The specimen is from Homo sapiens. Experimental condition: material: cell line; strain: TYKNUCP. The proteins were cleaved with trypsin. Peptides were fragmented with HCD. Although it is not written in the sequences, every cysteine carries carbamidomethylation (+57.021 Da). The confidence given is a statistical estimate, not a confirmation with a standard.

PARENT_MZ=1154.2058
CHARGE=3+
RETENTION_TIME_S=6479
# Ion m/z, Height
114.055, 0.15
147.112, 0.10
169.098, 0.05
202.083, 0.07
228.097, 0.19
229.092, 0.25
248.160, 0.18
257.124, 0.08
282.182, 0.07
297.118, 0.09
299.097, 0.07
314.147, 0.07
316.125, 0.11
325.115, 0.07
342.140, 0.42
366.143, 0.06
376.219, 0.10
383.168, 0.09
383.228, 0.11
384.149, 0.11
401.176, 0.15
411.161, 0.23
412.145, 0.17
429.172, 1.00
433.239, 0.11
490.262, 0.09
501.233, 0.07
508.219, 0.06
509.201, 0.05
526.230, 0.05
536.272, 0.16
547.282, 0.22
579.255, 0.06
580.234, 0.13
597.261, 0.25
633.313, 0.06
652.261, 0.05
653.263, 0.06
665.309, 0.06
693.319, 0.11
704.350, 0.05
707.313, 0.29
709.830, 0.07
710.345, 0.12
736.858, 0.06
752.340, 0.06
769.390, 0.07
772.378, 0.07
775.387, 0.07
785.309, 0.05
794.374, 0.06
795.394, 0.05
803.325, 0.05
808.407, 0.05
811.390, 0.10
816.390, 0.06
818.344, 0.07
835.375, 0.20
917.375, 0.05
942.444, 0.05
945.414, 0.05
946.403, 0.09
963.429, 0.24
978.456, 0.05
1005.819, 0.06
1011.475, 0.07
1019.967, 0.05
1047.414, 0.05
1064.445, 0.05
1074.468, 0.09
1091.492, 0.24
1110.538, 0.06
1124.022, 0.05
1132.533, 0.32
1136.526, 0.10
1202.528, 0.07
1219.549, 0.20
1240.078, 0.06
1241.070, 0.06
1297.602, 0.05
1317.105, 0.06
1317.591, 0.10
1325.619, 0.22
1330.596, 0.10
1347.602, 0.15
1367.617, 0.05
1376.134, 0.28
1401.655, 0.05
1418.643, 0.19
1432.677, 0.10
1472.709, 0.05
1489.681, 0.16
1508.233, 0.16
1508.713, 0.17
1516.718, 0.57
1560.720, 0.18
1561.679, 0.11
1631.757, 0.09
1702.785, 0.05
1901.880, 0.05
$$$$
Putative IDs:
#1 [+42.0106]-ANNSPALTGNSQPQHQAAAAAAQQQQQCGGGGATK | almost certain, 99%
Modifications: acetylation on the N-terminus
Elemental formula: C138H222N50O53S
Calculated monoisotopic mass: 3459.5934 Da
Precursor mass error: +0.6 ppm
Order not shown by the fragments: G9-N10, S11-Q12, P13-Q14, Q16-A17, G32-A33
Ions assigned: 147.112 y(1); 248.160 y(2); 376.219 y(4); 433.239 y(5); 490.262 y(6); 547.282 y(7); 707.313 y(8); 835.375 y(9); 963.429 y(10); 1091.492 y(11); 1219.549 y(12); 1347.602 y(13); 1418.643 y(14); 709.830 y(14)^2; 1489.681 y(15); 1560.720 y(16); 1631.757 y(17); 1702.785 y(18); 1901.880 y(20); 1019.967 y(21)^2; 1132.533 y(23)^2; 1240.078 y(25)^2; 1325.619 y(27)^2; 1376.134 y(28)^2; 1432.677 y(29)^2; 1516.718 y(31)^2; 114.055 b(1); 228.097 b(2); 342.140 b(3); 429.172 b(4); 526.230 b(5); 597.261 b(6); 710.345 b(7); 811.390 b(8); 818.344 y(9)-NH3; 945.414 y(10)-H2O; 946.403 y(10)-NH3; 1074.468 y(11)-NH3; 1202.528 y(12)-NH3; 665.309 y(13)-H2O^2; 1011.475 y(21)-NH3^2; 1124.022 y(23)-NH3^2; 1317.105 y(27)-NH3^2; 1367.617 y(28)-NH3^2; 325.115 b(3)-NH3; 411.161 b(4)-H2O; 412.145 b(4)-NH3; 508.219 b(5)-H2O; 509.201 b(5)-NH3; 579.255 b(6)-H2O; 580.234 b(6)-NH3; 693.319 b(7)-NH3; 794.374 b(8)-NH3; 942.444 b(19)-NH3^2; 1241.070 b(25)-NH3^2; 314.147 a(3); 401.176 a(4); 169.098 PA internal; 202.083 NS internal; 229.092 NN internal; 257.124 QQ internal; 282.182 PAL internal; 316.125 NNS internal; 383.228 PALT internal; 633.313 PQHQAA internal